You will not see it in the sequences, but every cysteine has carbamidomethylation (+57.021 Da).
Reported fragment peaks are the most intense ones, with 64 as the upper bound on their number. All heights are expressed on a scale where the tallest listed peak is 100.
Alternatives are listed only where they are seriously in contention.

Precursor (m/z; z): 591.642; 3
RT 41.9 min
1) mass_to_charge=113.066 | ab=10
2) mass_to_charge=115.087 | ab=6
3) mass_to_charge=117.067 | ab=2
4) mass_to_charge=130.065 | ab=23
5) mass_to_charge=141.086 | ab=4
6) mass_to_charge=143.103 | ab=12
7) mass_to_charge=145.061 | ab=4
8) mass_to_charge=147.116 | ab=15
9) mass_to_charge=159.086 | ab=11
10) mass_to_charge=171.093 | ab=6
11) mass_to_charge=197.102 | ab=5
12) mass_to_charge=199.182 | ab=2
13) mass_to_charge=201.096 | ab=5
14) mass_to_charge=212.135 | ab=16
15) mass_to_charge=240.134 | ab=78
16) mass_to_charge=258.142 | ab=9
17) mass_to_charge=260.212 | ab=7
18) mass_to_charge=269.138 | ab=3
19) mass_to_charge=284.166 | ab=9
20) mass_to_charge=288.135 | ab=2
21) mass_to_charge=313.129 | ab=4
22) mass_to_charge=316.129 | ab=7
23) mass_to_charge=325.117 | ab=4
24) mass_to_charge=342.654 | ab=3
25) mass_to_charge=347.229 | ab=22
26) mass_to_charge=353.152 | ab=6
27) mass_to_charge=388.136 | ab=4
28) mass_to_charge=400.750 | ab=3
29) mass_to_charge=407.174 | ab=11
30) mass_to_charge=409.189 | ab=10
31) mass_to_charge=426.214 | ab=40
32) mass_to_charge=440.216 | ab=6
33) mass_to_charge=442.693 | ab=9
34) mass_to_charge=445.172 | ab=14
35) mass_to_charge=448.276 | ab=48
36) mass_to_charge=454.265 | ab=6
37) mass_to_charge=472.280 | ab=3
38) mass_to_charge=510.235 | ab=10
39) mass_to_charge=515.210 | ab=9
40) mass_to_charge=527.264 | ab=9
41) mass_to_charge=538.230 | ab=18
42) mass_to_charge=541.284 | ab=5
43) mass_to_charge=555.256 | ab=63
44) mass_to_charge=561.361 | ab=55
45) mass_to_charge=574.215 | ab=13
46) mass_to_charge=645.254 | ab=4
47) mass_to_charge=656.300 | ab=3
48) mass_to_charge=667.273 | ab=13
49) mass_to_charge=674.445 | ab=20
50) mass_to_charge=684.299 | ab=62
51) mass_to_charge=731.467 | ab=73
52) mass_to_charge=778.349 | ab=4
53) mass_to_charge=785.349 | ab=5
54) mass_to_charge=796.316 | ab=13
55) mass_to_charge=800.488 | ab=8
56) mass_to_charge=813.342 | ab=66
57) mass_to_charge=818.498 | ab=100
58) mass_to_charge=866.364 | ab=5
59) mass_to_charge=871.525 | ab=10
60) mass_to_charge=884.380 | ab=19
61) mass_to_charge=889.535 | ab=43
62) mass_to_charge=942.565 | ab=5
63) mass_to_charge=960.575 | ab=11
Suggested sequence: [Delta:H(2)C(2)]-VNWEEEAASGLLTSLK
Confidence: 0.90
Alternatives: nothing close
Modifications: an acetaldehyde adduct on the N-terminus; Monoisotopic mass: 1771.8992 Da; Backbone bonds with an ion: 12 of 15; Source protein: Apolipoprotein B-100 (APOB, P04114); Precursor neutral mass: 1771.904 Da; Order not fixed by the main ion series: V1-N2, S14-K16
Peak labels:
347.229	y3
448.276	y4
561.361	y5
674.445	y6
731.467	y7
818.498	y8
889.535	y9
960.575	y10
240.134	b2
426.214	b3
555.256	b4
684.299	b5
813.342	b6
884.380	b7
800.488	y8-H2O
400.750	y8-H2O²⁺
871.525	y9-H2O
942.565	y10-H2O
472.280	y10-NH3²⁺
409.189	b3-NH3
538.230	b4-NH3
667.273	b5-NH3
796.316	b6-NH3
866.364	b7-H2O
527.264	a4
656.300	a5
785.349	a6
117.067	internal SG-CO
145.061	internal SG
288.135	internal WE-CO
316.129	internal WE
388.136	internal EEE
445.172	internal WEE
574.215	internal WEEE

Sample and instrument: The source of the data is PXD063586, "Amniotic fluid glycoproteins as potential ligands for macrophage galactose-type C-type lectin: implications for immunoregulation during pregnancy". The sample was sourced from Homo sapiens. Experimental condition: material: amniotic fluid. Protein digestion was performed with trypsin. Instrument used: Orbitrap Exploris 480.